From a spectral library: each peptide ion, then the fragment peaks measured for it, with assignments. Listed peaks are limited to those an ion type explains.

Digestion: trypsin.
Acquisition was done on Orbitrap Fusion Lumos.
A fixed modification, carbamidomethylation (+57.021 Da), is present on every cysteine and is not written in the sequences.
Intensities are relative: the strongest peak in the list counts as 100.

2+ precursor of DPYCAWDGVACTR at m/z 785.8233
(136.08,74.2) <immonium Y>
(175.12,21.7) <y1>
(185.09,22.9) <a2>
(213.09,32.2) <b2>
(376.15,17.6) <b3>
(419.17,8.9) <y3-NH3>
(663.32,95.8) <y6>
(778.35,47.5) <y7>
(964.42,62.9) <y8>
(1017.45,9.3) <y9-H2O>
(1035.47,100.0) <y9>
(1195.50,44.4) <y10>
Confidence: 0.99

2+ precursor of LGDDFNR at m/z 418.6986
(120.08,16.1) <immonium F>
(143.12,54.6) <a2>
(158.09,6.8) <y1-NH3>
(171.11,14.3) <b2>
(175.12,23.7) <y1>
(258.14,15.4) <a3>
(272.14,8.1) <y2-NH3>
(286.14,6.4) <b3>
(288.08,3.4) <internal-GDD>
(289.16,5.3) <y2>
(436.23,40.8) <y3>
(551.26,29.9) <y4>
(666.28,20.3) <y5>
(706.27,4.8) <y6-NH3>
(723.30,100.0) <y6>
Confidence: 0.99

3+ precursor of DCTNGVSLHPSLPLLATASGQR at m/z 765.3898
(110.07,13.4) <immonium H>
(159.08,4.7) <internal-AS>
(175.12,5.6) <y1>
(183.15,8.1) <internal-LP-CO>
(211.14,7.0) <internal-LP>
(235.12,4.8) <internal-HP>
(248.07,7.5) <a2>
(251.15,2.7) <internal-LH>
(273.12,4.0) <internal-TNG>
(276.06,16.5) <b2>
(320.17,3.2) <internal-SLH-H2O>
(324.23,4.4) <internal-LPL>
(338.18,8.3) <internal-SLH>
(360.20,4.1) <y3>
(430.21,2.4) <y4-NH3>
(447.23,11.5) <y4>
(518.27,16.3) <y5>
(548.17,4.0) <b5>
(619.32,35.5) <y6>
(672.33,4.7) <y7-H2O>
(690.35,55.2) <y7>
(785.42,3.3) <y8-H2O>
(803.44,28.5) <y8>
(824.46,2.4) <y16++>
(902.50,6.4) <y18++>
(916.52,8.7) <y9>
(959.54,5.7) <y19++>
(1013.57,49.9) <y10>
(1126.66,4.7) <y11>
(1213.68,5.2) <y12>
(1263.57,4.9) <b12-H2O>
(1281.59,5.5) <b12>
(1292.72,3.1) <y13-H2O>
(1310.74,100.0) <y13>
(1429.78,10.3) <y14-H2O>
(1447.79,17.8) <y14>
(1746.99,2.8) <y17>
(2019.09,22.0) <y20>
Confidence: 0.99